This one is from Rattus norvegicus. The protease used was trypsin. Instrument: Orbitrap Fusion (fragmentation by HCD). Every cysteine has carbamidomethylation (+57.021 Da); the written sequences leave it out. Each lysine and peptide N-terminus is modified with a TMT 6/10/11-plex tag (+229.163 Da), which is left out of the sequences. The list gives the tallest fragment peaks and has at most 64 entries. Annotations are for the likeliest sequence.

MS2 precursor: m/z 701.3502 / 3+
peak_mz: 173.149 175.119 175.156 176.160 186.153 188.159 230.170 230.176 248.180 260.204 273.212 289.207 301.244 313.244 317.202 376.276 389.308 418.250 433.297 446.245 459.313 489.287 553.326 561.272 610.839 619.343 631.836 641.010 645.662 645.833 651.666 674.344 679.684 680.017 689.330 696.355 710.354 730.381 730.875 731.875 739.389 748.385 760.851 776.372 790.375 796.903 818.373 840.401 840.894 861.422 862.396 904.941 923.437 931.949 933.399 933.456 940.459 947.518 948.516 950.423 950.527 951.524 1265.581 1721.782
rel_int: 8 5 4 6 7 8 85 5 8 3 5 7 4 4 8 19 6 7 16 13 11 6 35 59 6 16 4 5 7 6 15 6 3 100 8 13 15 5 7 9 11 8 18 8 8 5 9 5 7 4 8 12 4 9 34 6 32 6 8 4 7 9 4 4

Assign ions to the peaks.
376.276 y1 | 317.202 b1 | 446.245 b2 | 561.272 b3 | 689.330 b4 | 818.373 b5 | 933.399 b6 | 645.833 b7++ | 710.354 b8++ | 790.375 b9++ | 459.313 y2-CH4SO | 619.343 y3-CH4SO | 748.385 y4-CH4SO | 289.207 a1 | 418.250 a2 | 680.017 precursor-CH4SO+++ | 230.170 whole tag

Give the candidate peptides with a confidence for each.
SEDQEDKECM[+15.9949]K
Reliability: almost certain

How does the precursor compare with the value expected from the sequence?
Referenced to the computed m/z of 701.3498, the error is +0.6 ppm.

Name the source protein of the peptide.
Son of sevenless homolog 1 (Drosophila) (Sos1, A6H9Q3), residues 364 to 374.

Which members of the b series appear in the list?
b1, b2, b3, b4, b5, b6, b7, b8 and b9.

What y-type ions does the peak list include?
y1.